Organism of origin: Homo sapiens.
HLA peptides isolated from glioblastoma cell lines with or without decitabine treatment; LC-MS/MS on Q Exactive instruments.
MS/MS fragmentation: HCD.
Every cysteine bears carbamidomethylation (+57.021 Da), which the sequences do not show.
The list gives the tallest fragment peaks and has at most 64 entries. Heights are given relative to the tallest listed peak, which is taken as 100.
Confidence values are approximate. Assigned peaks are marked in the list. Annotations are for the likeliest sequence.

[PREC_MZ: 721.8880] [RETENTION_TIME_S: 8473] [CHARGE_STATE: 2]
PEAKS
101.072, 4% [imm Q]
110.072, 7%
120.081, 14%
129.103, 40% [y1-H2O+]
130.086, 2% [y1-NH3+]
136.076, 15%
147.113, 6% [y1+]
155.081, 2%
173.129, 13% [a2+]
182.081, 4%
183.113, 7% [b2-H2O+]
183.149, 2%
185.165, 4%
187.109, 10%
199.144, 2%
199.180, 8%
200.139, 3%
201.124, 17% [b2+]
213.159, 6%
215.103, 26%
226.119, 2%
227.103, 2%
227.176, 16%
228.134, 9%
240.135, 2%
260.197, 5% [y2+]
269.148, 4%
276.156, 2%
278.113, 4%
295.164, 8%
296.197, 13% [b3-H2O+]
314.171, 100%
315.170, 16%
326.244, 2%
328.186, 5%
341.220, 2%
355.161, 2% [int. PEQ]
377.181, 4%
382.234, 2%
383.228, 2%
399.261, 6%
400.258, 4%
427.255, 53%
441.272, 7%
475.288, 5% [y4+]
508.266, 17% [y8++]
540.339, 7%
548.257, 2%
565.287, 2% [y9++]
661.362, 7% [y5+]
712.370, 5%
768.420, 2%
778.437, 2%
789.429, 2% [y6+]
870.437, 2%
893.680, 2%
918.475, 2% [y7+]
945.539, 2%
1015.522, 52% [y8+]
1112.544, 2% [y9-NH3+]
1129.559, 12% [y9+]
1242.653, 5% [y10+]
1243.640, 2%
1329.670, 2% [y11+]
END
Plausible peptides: {"ISLNPEQWSQLK": 0.99}
PTMs: none; Molecular formula: C65H103N17O20; Error: +3.4 ppm; Source protein: Activated RNA polymerase II transcriptional coactivator p15 (SUB1, P53999); Position in protein: 103-114; Organism: Homo sapiens; Precursor neutral mass: 1441.761 Da